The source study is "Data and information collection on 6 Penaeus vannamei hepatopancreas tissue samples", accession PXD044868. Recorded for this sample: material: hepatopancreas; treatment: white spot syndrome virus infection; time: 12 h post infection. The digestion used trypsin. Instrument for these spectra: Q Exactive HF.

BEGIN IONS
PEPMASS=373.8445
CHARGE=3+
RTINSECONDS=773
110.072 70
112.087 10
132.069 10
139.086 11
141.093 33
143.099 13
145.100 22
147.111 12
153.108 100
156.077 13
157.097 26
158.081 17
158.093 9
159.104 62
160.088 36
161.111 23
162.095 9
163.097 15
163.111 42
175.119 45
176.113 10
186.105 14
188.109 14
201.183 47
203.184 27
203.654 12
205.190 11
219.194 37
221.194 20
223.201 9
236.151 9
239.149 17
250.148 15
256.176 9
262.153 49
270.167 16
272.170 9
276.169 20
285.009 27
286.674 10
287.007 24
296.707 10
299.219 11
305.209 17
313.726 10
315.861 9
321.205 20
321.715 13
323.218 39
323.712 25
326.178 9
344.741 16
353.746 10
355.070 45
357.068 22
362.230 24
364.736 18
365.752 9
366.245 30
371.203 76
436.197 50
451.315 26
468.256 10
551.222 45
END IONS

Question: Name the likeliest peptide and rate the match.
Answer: VRDPTDC[Carbamidomethyl]TR (firm, 99%)

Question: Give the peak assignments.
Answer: 112.087 (imm. R-17) | 158.093 (y(1)-17) | 175.119 (y(1)) | 186.105 (b(3)^2) | 239.149 (b(2)-17) | 256.176 (b(2)) | 276.169 (y(2)) | 371.203 (b(3)) | 436.197 (y(3)) | 468.256 (b(4)) | 551.222 (y(4))

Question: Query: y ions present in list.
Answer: y1, y2, y3 and y4.

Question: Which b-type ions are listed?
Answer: b2, b3 and b4.

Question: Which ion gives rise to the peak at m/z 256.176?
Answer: The identity of the m/z 256.176 peak is b(2): the first 2 residues (VR), charge 1+.

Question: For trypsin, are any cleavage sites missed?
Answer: n = 1; after R2.